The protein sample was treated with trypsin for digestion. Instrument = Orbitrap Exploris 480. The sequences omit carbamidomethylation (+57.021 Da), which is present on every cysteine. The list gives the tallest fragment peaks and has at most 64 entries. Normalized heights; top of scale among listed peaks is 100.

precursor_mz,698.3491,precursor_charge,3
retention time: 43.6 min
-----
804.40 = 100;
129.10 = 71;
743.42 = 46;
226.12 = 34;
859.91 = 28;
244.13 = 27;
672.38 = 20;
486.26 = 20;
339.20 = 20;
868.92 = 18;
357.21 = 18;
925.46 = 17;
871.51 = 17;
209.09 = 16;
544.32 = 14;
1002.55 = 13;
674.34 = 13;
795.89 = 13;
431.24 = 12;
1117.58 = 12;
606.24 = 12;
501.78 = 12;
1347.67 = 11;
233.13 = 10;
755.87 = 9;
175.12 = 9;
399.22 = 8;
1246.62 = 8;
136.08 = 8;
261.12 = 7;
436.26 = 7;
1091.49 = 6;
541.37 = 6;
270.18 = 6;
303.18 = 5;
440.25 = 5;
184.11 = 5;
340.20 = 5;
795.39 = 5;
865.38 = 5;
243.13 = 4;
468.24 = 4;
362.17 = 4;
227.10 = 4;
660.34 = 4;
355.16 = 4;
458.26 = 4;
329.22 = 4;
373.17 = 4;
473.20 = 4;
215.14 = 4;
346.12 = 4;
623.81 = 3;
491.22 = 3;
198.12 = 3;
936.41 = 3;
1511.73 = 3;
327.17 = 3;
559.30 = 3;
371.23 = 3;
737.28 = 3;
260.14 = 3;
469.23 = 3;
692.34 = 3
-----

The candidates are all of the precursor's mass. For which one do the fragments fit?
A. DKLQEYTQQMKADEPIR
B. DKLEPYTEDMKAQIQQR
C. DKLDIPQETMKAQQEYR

B, peptide DKLEPYTEDMKAQIQQR.

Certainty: 0.99
Fragment assignments:
175.12	y1
303.18	y2
431.24	y3
544.32	y4
672.38	y5
743.42	y6
871.51	y7
436.26	y7(2+)
1002.55	y8
501.78	y8(2+)
1117.58	y9
559.30	y9(2+)
1246.62	y10
623.81	y10(2+)
1347.67	y11
674.34	y11(2+)
755.87	y12(2+)
804.40	y13(2+)
868.92	y14(2+)
925.46	y15(2+)
244.13	b2
357.21	b3
486.26	b4
1091.49	b9
795.39	y13-18(2+)
795.89	y13-17(2+)
859.91	y14-18(2+)
226.12	b2-18
339.20	b3-18
468.24	b4-18
469.23	b4-17
329.22	a3
458.26	a4
692.34	precursor-18(3+)
215.14	internal LE-28
233.13	internal PY-28
243.13	internal LE
260.14	internal MK
261.12	internal PY
346.12	internal TED
362.17	internal PYT
491.22	internal EPYT
606.24	internal PYTED
737.28	internal PYTEDM
136.08	imm(Y)